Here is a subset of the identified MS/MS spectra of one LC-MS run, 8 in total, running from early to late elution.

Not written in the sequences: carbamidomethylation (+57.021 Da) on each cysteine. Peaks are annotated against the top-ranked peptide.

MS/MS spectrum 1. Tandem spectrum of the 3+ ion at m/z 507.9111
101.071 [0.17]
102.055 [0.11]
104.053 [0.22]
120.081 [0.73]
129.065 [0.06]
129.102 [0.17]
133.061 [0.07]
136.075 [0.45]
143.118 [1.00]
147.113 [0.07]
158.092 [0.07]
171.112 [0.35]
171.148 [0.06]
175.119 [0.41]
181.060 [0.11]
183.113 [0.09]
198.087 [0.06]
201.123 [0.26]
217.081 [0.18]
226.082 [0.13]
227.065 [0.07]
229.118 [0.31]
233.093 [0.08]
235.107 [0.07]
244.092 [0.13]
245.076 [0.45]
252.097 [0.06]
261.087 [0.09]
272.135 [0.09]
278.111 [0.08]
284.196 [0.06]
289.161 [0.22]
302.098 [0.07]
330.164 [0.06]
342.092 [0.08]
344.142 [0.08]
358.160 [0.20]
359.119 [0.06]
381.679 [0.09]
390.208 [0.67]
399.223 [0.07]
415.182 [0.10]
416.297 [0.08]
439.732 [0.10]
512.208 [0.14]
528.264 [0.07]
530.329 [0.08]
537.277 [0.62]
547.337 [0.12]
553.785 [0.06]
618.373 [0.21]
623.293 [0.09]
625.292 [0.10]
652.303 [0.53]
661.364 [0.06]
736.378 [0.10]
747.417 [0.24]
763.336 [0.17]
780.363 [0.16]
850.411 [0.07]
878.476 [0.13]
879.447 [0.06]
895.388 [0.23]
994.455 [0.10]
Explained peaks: 175.119: y1 | 289.161: y2 | 390.208: y3 | 537.277: y4 | 652.303: y5 | 780.363: y6 | 895.388: y7 | 994.455: y8 | 171.112: b2 | 284.196: b3 | 399.223: b4 | 528.264: b5 | 158.092: y1-NH3 | 272.135: y2-NH3 | 763.336: y6-NH3 | 381.679: y6-H2O²⁺ | 143.118: a2 | 201.123: int(ID-CO) | 217.081: int(DE-CO) | 227.065: int(DE-H2O) | 229.118: int(ID) | 244.092: int(N(deam)Q) | 245.076: int(DE) | 344.142: int(DEV) | 358.160: int(IDE) | 359.119: int(N(deam)QD) | 101.071: Imm-Q | 102.055: Imm-E | 120.081: Imm-F
Candidates, best first:
#1 GLIDEVN(deam)QDFTNR 0.98
Source protein: Fibrinogen alpha chain (FGA, P02671); Residues: 72-84; Stretches of unproven order: G1-L2

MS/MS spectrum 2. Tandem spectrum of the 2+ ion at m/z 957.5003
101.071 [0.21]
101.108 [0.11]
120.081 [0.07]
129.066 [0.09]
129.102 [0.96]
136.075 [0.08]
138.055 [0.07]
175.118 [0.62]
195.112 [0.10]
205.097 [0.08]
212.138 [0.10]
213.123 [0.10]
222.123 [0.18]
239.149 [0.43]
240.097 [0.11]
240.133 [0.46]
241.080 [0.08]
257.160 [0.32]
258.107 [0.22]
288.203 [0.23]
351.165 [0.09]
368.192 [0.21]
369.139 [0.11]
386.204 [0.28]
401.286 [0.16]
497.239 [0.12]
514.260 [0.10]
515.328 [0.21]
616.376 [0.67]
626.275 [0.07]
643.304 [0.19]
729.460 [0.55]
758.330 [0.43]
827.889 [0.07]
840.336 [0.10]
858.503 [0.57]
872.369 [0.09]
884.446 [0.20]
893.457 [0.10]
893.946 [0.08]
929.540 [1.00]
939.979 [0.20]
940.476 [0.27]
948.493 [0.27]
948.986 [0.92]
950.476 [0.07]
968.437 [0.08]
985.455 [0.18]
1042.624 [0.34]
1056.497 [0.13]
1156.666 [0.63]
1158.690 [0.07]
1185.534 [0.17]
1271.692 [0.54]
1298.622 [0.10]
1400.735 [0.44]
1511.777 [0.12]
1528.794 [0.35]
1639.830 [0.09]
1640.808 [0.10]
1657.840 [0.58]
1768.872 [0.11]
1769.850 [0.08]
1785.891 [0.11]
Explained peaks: 175.118: y1 | 288.203: y2 | 401.286: y3 | 515.328: y4 | 616.376: y5 | 729.460: y6 | 858.503: y7 | 929.540: y8 | 1042.624: y9 | 1156.666: y10 | 1271.692: y11 | 1400.735: y12 | 1528.794: y13 | 1657.840: y14 | 1785.891: y15 | 893.457: y15²⁺ | 257.160: b2 | 386.204: b3 | 514.260: b4 | 643.304: b5 | 758.330: b6 | 872.369: b7 | 985.455: b8 | 1056.497: b9 | 1185.534: b10 | 1298.622: b11 | 1511.777: y13-NH3 | 1639.830: y14-H2O | 1640.808: y14-NH3 | 1768.872: y15-NH3 | 884.446: y15-H2O²⁺ | 239.149: b2-H2O | 240.133: b2-NH3 | 368.192: b3-H2O | 497.239: b4-NH3 | 626.275: b5-NH3 | 968.437: b8-NH3 | 101.108: a1 | 948.493: precursor-H2O²⁺ | 948.986: precursor-NH3²⁺ | 240.097: int(QE-H2O) | 258.107: int(QE) | 101.071: Imm-Q
Candidates, best first:
#1 KQEQEDNLAEITNLLR 0.99
Source protein: RIB43A-like with coiled-coils protein 2 (RIBC2, Q9H4K1); Residues: 238-253; Stretches of unproven order: none

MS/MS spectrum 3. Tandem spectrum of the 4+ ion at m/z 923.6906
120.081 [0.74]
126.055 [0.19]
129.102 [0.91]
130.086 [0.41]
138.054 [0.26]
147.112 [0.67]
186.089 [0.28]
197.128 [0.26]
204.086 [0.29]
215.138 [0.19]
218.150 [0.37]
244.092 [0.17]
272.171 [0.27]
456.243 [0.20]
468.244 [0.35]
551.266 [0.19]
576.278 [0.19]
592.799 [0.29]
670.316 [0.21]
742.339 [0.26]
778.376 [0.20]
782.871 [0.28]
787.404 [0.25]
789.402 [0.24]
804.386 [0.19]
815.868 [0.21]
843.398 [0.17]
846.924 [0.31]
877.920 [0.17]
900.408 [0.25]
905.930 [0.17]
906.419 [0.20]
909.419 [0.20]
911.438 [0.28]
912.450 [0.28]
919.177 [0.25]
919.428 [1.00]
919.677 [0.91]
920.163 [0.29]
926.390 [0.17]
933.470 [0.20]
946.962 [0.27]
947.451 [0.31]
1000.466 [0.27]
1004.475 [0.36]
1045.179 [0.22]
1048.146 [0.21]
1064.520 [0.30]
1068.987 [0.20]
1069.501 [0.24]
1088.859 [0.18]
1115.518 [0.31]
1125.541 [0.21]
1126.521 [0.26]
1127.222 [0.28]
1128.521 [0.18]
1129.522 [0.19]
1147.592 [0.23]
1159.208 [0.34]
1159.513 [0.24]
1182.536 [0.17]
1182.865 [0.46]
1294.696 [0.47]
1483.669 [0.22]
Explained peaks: 147.112: y1 | 218.150: y2 | 551.266: y5 | 468.244: y8²⁺ | 1064.520: y9 | 576.278: y10²⁺ | 782.871: y14²⁺ | 846.924: y15²⁺ | 911.438: y16²⁺ | 946.962: y17²⁺ | 1004.475: y18²⁺ | 1068.987: y19²⁺ | 1125.541: y20²⁺ | 1045.179: y27³⁺ | 905.930: y31⁴⁺ | 186.089: b2 | 592.799: b10²⁺ | 778.376: b13²⁺ | 900.408: b15²⁺ | 1000.466: b17²⁺ | 1182.536: b31³⁺ | 129.102: y1-H2O | 130.086: y1-NH3 | 804.386: y7-H2O | 919.177: precursor-H2O⁴⁺ | 919.428: precursor-NH3⁴⁺ | 919.677: precursor-NH3⁴⁺ 13C | 1182.865: b31³⁺ 13C
Candidates, best first:
#1 ANEDELKRLDEELEDAEKNLGESEIRDAMMAK 0.99
Source protein: 26S proteasome non-ATPase regulatory subunit 6 (PSMD6, Q15008); Residues: 76-107; Stretches of unproven order: E3-E5, L6-D10, N19-E22, I25-D27, A28-M30

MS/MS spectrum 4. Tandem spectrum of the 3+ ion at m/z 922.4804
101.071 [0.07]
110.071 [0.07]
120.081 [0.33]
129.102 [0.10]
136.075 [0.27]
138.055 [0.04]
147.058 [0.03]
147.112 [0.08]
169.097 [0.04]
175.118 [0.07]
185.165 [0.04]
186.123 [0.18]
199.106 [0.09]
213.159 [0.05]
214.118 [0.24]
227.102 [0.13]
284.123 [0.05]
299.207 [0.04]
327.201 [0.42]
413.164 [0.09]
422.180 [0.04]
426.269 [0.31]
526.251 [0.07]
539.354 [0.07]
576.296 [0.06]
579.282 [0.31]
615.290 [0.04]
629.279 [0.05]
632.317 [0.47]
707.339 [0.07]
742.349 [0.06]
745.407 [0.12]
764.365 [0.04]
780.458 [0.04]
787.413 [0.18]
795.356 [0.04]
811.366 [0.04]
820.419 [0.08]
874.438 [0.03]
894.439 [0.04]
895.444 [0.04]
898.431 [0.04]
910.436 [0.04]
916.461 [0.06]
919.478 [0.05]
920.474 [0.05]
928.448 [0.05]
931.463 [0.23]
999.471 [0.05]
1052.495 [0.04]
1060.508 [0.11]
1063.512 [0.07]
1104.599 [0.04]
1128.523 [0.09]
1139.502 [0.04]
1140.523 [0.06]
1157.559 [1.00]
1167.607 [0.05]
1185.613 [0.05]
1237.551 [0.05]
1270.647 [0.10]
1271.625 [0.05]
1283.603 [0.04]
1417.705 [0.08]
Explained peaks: 175.118: y1 | 422.180: y3 | 632.317: y5 | 745.407: y6 | 874.438: y7 | 931.463: y8 | 1060.508: y9 | 1157.559: y10 | 579.282: y10²⁺ | 1270.647: y11 | 1417.705: y12 | 214.118: b2 | 327.201: b3 | 426.269: b4 | 539.354: b5 | 615.290: y5-NH3 | 1140.523: y10-NH3 | 780.458: b8-H2O | 186.123: a2 | 299.207: a3 | 185.165: int(VL-CO) | 199.106: int(PE-CO) | 213.159: int(VL) | 227.102: int(PE) | 284.123: int(PEG) | 413.164: int(PEGE) | 526.251: int(PEGEL) | 101.071: Imm-Q | 120.081: Imm-F | 136.075: Imm-Y
Candidates, best first:
#1 NVLVIGTTGTQTYFLPEGELPLCSR 0.99
Source protein: Protein DDI1 homolog 1 (DDI1, Q8WTU0); Residues: 347-371; Stretches of unproven order: N1-V2, G6-Y13, P21-L22, C23-S24

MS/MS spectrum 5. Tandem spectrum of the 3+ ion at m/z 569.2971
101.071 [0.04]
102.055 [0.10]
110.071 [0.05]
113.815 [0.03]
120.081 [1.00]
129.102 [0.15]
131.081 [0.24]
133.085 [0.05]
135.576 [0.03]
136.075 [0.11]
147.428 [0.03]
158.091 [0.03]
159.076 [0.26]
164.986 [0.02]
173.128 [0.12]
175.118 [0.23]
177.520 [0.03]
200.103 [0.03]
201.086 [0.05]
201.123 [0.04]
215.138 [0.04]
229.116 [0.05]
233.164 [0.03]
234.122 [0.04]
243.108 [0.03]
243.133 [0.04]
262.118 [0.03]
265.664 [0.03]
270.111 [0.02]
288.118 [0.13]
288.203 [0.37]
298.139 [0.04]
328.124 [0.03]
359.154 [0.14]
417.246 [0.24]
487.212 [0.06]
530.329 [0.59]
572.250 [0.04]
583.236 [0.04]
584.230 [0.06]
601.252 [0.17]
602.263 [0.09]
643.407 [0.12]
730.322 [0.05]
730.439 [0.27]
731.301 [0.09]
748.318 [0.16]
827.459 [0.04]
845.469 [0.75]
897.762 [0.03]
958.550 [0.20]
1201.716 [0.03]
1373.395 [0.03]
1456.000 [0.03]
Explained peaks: 175.118: y1 | 288.203: y2 | 417.246: y3 | 530.329: y4 | 265.664: y4²⁺ | 643.407: y5 | 730.439: y6 | 845.469: y7 | 958.550: y8 | 159.076: b2 | 288.118: b3 | 359.154: b4 | 487.212: b5 | 601.252: b6 | 748.318: b7 | 158.091: y1-NH3 | 827.459: y7-H2O | 270.111: b3-H2O | 583.236: b6-H2O | 584.230: b6-NH3 | 730.322: b7-H2O | 731.301: b7-NH3 | 131.081: a2 | 173.128: int(SL-CO) | 200.103: int(AQ) | 201.086: int(AE) | 201.123: int(SL) | 215.138: int(IE-CO) | 229.116: int(ID) | 234.122: int(NF-CO) | 243.108: int(QN) | 243.133: int(IE) | 262.118: int(NF) | 101.071: Imm-Q | 102.055: Imm-E | 120.081: Imm-F
Candidates, best first:
#1 SAEAQNFIDSLIELR 0.99
Source protein: Dynein regulatory complex protein 10 (IQCD, Q96DY2); Residues: 177-191; Stretches of unproven order: S1-A2

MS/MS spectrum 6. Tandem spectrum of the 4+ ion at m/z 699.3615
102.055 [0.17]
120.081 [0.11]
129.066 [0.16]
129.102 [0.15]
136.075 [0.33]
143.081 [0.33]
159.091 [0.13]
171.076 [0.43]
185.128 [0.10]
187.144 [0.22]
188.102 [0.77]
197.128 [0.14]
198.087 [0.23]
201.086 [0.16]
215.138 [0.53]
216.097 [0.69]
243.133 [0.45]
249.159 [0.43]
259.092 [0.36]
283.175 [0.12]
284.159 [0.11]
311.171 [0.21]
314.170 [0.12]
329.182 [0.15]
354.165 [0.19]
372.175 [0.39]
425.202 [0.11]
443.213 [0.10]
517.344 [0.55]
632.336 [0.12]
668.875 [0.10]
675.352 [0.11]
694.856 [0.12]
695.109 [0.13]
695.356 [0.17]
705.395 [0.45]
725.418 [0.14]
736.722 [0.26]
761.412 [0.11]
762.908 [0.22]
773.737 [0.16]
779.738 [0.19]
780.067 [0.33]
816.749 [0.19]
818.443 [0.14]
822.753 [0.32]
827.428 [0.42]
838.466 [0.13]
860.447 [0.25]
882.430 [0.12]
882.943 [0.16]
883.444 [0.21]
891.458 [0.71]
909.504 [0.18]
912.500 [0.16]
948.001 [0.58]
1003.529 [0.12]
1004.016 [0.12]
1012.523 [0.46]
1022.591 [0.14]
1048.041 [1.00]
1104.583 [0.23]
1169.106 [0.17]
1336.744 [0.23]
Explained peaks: 517.344: y4 | 761.412: y6 | 705.395: y11²⁺ | 762.908: y12²⁺ | 827.428: y13²⁺ | 891.458: y14²⁺ | 948.001: y15²⁺ | 632.336: y15³⁺ | 1012.523: y16²⁺ | 675.352: y16³⁺ | 1048.041: y17²⁺ | 1104.583: y18²⁺ | 736.722: y18³⁺ | 1169.106: y19²⁺ | 779.738: y19³⁺ | 822.753: y20³⁺ | 860.447: y21³⁺ | 216.097: b2 | 329.182: b3 | 883.444: b22³⁺ | 129.102: y1-H2O | 882.943: y14-NH3²⁺ | 1004.016: y16-NH3²⁺ | 198.087: b2-H2O | 311.171: b3-H2O | 188.102: a2 | 694.856: precursor-H2O⁴⁺ | 695.109: precursor-NH3⁴⁺ | 185.128: int(IA) | 187.144: int(TL-CO) | 197.128: int(TL-H2O) | 201.086: int(AE) | 215.138: int(TL) | 243.133: int(LE) | 259.092: int(EE) | 314.170: int(EIA) | 354.165: int(LEE-H2O) | 372.175: int(LEE) | 443.213: int(EEIA) | 102.055: Imm-E | 695.356: precursor-NH3⁴⁺ 13C | 780.067: y19³⁺ 13C
Candidates, best first:
#1 NTLEEIAELQEDIRHLEEDLRTK 0.99
Source protein: Tektin-2 (TEKT2, Q9UIF3); Residues: 285-307; Stretches of unproven order: N1-T2, I13-E17, E18-D19, L20-T22

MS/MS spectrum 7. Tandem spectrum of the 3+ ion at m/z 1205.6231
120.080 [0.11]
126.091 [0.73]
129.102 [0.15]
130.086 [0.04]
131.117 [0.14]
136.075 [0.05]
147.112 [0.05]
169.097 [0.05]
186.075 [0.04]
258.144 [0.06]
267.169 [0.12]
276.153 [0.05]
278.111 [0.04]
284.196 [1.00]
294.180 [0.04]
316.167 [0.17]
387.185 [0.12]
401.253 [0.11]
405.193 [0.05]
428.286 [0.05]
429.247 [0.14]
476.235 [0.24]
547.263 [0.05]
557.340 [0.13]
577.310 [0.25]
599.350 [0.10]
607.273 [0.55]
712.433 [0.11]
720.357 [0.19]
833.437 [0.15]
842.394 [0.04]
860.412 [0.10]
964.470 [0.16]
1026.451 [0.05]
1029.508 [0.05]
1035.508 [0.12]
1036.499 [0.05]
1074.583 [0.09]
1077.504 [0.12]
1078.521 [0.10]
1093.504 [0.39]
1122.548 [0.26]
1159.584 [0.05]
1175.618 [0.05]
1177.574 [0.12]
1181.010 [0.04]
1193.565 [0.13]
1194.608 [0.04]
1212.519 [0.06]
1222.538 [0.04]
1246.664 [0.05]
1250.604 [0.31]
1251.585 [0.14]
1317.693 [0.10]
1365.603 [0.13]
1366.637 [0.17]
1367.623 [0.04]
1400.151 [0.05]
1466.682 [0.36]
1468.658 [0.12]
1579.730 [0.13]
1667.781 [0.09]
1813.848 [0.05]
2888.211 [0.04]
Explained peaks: 147.112: y1 | 276.153: y2 | 405.193: y3 | 476.235: y4 | 607.273: y5 | 720.357: y6 | 833.437: y7 | 964.470: y8 | 1035.508: y9 | 1122.548: y10 | 1193.565: y11 | 1250.604: y12 | 1365.603: y13 | 1466.682: y14 | 1579.730: y15 | 1813.848: y17 | 284.196: b2 | 599.350: b5 | 712.433: b6 | 129.102: y1-H2O | 130.086: y1-NH3 | 258.144: y2-H2O | 387.185: y3-H2O | 267.169: b2-NH3 | 1317.693: b26-NH3²⁺ | 169.097: int(PA) | 316.167: int(AML) | 429.247: int(PAFI) | 557.340: int(PAFIK) | 120.080: Imm-F | 136.075: Imm-Y
Candidates, best first:
#1 (ac)-LKPAFIKPYGTVTAANSSFLTDGASAMLIMAEEK 0.90
Source protein: Trifunctional enzyme subunit beta, mitochondrial (HADHB, P55084); Residues: 292-325; Stretches of unproven order: L1-K2, P3-F5, K7-S17, S18-F19

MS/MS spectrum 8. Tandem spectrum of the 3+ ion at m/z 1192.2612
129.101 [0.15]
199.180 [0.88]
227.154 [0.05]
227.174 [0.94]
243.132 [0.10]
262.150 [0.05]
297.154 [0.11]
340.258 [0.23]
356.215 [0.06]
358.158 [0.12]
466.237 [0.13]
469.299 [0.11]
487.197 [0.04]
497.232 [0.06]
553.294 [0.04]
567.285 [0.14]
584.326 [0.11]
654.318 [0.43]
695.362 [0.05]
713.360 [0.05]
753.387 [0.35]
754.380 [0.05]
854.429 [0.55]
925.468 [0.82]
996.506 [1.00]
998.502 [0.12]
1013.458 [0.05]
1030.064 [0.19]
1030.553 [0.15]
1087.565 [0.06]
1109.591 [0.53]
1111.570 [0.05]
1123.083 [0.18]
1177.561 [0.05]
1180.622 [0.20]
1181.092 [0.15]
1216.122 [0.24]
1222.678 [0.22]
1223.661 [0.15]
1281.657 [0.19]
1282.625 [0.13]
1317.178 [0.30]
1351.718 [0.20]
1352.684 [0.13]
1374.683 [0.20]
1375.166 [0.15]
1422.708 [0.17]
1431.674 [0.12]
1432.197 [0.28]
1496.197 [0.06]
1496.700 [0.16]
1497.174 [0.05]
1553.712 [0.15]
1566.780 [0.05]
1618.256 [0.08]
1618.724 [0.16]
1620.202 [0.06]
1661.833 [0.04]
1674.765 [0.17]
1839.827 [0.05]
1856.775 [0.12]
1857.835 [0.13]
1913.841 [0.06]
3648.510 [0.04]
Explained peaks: 262.150: y2 | 466.237: y4 | 567.285: y5 | 654.318: y6 | 753.387: y7 | 854.429: y8 | 925.468: y9 | 996.506: y10 | 1109.591: y11 | 1222.678: y12 | 1351.718: y13 | 1030.064: y21²⁺ | 1087.565: y22²⁺ | 1123.083: y23²⁺ | 1180.622: y24²⁺ | 1216.122: y25²⁺ | 1281.657: y26²⁺ | 1317.178: y27²⁺ | 1374.683: y28²⁺ | 1553.712: y31²⁺ | 1618.256: y32²⁺ | 227.174: b2 | 340.258: b3 | 469.299: b4 | 584.326: b5 | 713.360: b6 | 1422.708: y29-H2O²⁺ | 695.362: b6-H2O | 1839.827: b17-NH3 | 199.180: a2 | 243.132: int(LE) | 297.154: int(AGPA) | 356.215: int(ILE) | 358.158: int(LED) | 553.294: int(PAAAEL)
Candidates, best first:
#1 IILEDENDAMADADRLAGPAAAELLAATVSTGFSR 0.99
Source protein: Protein MENT (MENT, Q9BUN1); Residues: 62-96; Stretches of unproven order: R15-A22, G32-F33, S34-R35

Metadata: Organism: Homo sapiens. Peptides were produced with trypsin as the protease. Fragmentation: HCD.